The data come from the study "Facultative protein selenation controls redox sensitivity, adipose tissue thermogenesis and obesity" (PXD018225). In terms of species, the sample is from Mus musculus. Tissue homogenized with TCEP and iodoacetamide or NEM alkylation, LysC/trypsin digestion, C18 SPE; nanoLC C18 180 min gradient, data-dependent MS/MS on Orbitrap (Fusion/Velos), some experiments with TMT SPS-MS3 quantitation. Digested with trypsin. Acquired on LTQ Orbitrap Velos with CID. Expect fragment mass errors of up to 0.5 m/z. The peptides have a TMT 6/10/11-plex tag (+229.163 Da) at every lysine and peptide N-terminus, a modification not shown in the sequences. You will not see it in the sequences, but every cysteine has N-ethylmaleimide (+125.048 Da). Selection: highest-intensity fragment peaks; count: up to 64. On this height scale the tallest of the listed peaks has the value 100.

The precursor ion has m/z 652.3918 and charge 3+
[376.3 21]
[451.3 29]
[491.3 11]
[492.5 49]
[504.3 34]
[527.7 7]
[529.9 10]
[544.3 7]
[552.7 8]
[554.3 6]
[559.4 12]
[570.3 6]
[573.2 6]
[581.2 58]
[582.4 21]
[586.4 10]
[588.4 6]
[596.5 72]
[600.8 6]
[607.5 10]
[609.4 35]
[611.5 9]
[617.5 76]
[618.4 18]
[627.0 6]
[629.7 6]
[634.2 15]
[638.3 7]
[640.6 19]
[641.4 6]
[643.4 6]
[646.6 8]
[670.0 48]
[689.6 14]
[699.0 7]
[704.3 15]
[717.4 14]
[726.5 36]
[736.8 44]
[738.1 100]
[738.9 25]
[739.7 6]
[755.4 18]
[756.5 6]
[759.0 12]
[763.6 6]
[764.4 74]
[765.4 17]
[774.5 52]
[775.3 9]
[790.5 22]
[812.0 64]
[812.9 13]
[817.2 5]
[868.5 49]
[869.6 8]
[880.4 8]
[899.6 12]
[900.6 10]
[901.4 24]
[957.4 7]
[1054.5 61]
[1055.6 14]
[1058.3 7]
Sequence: ETVPVLWHFLQK - 99%
Modifications: only the fixed ones | Chemical formula: C89[13C]8H149N19[15N]2O21 | Precursor error: +4.6 ppm | Cleavages seen: 8 of 11 | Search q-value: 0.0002 | Neutral mass: 1954.154 Da | Stretches of unproven order: E1-V3, P4-V5
Labelled peaks: 376.3 = y1, 451.3 = y5^2, 504.3 = y2, 527.7 = b7^2, 544.3 = y6^2, 559.4 = b3, 596.5 = b8^2, 600.8 = y7^2, 617.5 = y3, 618.4 = y3 iso1, 638.3 = b4-H2O, 670.0 = b9^2, 699.0 = y9^2, 717.4 = b10-H2O^2, 726.5 = b10^2, 755.4 = b5, 756.5 = b5 iso1, 764.4 = y4, 765.4 = y4 iso1, 868.5 = b6, 869.6 = b6 iso1, 901.4 = y5, 1054.5 = b7, 1055.6 = b7 iso1